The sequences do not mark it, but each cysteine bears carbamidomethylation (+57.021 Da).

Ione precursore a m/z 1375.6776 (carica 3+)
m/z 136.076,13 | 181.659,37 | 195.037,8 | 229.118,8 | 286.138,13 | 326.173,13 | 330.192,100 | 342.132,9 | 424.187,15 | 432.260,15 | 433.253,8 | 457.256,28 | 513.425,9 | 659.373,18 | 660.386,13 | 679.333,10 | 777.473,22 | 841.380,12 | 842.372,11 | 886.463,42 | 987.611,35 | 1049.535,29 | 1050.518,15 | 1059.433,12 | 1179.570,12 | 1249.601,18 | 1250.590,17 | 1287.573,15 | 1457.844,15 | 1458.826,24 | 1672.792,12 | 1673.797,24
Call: VEGAADPLDSQGAGDQGLM[Oxidation]FGYAIN[Deamidated]ATPELMPLPIALAHR at M+1
Est. probability: 35%
Runners-up: VEGAADPLDSQGAGDQ[Deamidated]GLM[Oxidation]FGYAINATPELMPLPIALAHR at M+1 (prob. 10%); VEGAADPLDSQ[Deamidated]GAGDQGLM[Oxidation]FGYAINATPELMPLPIALAHR at M+1 (prob. 10%); VEGAADPLDSQGAGDQGLM[Oxidation]FGYAINATPELMPLPIALAHR at M+2 (prob. 5%)
The 1 Da shift has two readings: isotope or deamidation.
Labelled peaks (first sequence):
y9: 987.611
y7: 777.473
y13: 1457.844
b3: 286.138
imm. Y: 136.076
b2: 229.118

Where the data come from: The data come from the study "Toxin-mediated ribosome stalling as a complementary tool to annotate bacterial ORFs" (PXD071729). The sample is from Mycobacterium tuberculosis H37Rv. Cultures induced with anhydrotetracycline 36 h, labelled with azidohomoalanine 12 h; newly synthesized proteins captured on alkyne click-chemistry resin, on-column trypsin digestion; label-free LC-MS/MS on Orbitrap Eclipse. Proteins were digested with trypsin. Data acquired on Orbitrap Eclipse.